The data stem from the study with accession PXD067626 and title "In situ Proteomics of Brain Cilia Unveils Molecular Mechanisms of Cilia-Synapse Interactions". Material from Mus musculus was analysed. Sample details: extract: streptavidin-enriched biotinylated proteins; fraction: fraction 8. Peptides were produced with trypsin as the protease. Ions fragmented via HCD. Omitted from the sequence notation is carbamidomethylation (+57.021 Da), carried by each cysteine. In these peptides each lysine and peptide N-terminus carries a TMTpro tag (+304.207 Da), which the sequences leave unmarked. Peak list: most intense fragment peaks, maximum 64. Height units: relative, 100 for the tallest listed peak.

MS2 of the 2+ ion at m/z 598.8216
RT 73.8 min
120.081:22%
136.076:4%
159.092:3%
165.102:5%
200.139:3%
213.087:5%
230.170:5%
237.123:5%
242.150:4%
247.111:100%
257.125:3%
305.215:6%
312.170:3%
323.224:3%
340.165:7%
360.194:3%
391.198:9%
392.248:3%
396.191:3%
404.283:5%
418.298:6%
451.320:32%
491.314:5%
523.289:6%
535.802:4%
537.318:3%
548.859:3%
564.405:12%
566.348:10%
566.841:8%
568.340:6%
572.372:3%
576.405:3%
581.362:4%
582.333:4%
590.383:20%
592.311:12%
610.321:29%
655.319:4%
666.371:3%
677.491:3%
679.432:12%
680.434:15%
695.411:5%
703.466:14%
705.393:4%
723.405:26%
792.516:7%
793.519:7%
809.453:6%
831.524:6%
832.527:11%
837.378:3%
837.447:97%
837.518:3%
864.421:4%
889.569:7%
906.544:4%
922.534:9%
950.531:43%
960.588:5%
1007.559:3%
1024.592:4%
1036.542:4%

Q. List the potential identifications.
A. SMSINLPM
Confidence: 99%

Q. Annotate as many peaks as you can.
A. 247.111: y(2)+, 360.194: y(3)+, 392.248: b(1)+, 523.289: b(2)+, 610.321: b(3)+, 723.405: b(4)+, 837.447: b(5)+, 950.531: b(6)+, 592.311: b(3)-H2O+, 705.393: b(4)-H2O+, 695.411: a(4)+, 809.453: a(5)+, 922.534: a(6)+, 305.215: tag ion

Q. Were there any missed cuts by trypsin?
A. Missed cleavages: none.

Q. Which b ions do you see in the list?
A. b1, b2, b3, b4, b5 and b6.

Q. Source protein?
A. Microtubule-associated protein 2 (Map2, P20357), residues 700 to 707.